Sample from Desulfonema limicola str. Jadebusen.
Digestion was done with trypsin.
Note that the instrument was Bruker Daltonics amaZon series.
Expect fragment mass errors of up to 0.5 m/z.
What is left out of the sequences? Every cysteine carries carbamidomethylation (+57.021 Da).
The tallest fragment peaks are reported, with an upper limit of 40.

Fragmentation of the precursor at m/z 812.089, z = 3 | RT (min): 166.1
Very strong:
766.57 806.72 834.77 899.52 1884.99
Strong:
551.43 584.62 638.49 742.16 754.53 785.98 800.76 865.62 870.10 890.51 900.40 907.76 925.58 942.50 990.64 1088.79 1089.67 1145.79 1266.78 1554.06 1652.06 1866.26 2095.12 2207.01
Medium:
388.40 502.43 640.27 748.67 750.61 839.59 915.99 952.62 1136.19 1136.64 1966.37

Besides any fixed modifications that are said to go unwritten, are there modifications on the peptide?
The answer is no.

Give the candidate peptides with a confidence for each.
NLLQDLLDNKVDTSVQSYQLK
Posterior probability: 0.99

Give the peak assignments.
388.40 is y3 | 551.43 is y4 | 584.62 is b10++ | 638.49 is y5 | 742.16 is b13++ | 766.57 is y6 | 834.77 is b15++ | 865.62 is y7 | 907.76 is b8-H2O | 925.58 is b8 | 942.50 is b17++ | 952.62 is y8 | 1266.78 is b11

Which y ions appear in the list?
y3, y4, y5, y6, y7 and y8.

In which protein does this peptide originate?
Ferritin-like domain-containing protein (dnl_45100, A0A975BBA7), residues 52 to 72.

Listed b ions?
b8, b10, b11, b13, b15 and b17.

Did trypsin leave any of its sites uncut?
No cut occurred after K10, so the count is 1.